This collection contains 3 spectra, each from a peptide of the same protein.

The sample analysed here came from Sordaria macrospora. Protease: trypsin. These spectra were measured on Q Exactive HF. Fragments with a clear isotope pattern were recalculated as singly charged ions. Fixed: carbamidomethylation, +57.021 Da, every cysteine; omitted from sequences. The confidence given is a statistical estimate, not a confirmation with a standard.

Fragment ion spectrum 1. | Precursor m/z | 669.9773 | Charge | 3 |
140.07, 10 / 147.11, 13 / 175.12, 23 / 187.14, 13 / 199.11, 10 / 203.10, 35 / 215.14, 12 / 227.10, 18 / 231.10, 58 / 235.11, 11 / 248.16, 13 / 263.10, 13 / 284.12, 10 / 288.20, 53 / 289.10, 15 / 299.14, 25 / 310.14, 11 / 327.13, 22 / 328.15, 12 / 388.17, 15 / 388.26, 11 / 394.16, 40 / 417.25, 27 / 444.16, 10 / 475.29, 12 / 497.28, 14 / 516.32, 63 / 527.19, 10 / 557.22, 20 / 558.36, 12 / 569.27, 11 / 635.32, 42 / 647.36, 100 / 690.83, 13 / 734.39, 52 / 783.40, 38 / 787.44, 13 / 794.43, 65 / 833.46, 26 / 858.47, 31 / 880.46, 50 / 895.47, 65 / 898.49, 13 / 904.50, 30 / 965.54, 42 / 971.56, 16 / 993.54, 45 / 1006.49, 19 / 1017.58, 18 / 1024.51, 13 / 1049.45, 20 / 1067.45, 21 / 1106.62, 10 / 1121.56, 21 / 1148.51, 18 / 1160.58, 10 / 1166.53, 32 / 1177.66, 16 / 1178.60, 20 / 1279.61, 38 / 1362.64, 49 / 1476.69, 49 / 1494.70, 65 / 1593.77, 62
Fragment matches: 175.12 y1+ | 203.10 a2+ | 231.10 b2+ | 284.12 internal GPE | 288.20 y2+ | 310.14 internal PET-H2O | 328.15 internal PET | 394.16 b3+ | 417.25 y3+ | 444.16 internal CGPE | 516.32 y4+ | 557.22 b4+ | 647.36 y5+ | 794.43 y6+ | 895.47 y7+ | 1024.51 y8+ | 1121.56 y9+ | 1160.58 y10-H2O+
Sequence: TEYYICGPETFMVEIR
Conf.: 99%

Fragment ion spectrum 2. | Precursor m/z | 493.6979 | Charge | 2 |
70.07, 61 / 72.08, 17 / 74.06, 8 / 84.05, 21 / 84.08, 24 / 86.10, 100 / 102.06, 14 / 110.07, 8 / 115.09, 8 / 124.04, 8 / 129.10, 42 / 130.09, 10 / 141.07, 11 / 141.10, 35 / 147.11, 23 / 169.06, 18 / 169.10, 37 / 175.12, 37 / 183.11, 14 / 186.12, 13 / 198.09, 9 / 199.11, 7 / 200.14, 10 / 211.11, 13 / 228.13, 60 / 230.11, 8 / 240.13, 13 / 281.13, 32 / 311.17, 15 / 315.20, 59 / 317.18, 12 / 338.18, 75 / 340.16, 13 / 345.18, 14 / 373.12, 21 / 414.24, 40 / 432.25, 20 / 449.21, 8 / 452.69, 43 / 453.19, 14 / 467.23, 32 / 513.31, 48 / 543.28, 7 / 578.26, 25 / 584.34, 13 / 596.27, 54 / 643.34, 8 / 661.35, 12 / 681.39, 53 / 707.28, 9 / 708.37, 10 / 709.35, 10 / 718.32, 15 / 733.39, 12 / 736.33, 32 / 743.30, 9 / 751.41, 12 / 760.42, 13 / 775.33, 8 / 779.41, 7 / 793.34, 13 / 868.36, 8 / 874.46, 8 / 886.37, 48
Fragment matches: 84.05 imm E-H2O | 102.06 a1+ | 169.06 b2-H2O+ | 175.12 y1+ | 338.18 y2+ | 373.12 b4-H2O+ | 449.21 y3-H2O+ | 467.23 y3+ | 578.26 y4-H2O+ | 596.27 y4+ | 736.33 y6-CH4SO+ | 743.30 y5+ | 793.34 y7-CH4SO+
Sequence: EGGM[+15.9949]EEYR
Conf.: 99%

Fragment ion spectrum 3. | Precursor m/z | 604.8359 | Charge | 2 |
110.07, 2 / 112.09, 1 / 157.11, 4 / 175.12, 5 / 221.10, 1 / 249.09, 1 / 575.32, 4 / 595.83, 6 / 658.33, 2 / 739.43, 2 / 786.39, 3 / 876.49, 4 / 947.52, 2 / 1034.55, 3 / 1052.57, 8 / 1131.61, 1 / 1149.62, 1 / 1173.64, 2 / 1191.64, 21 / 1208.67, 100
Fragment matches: 110.07 imm H | 112.09 imm R-NH3 | 157.11 y1-H2O+ | 175.12 y1+ | 595.83 precursor-H2O++ | 739.43 b6+ | 876.49 b7+ | 947.52 b8+ | 1034.55 b9+ | 1052.57 y9+ | 1208.67 precursor+
Sequence: RPVSWIHASR
Conf.: 99%

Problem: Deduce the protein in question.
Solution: nitric oxide dioxygenase (SMACR_05696, A0A8S8ZP45).

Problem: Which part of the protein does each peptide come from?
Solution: EGGMEEYR (216-223), RPVSWIHASR (303-312), TEYYICGPETFMVEIR (378-393).

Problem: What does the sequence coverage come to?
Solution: 34/419 residues (8%).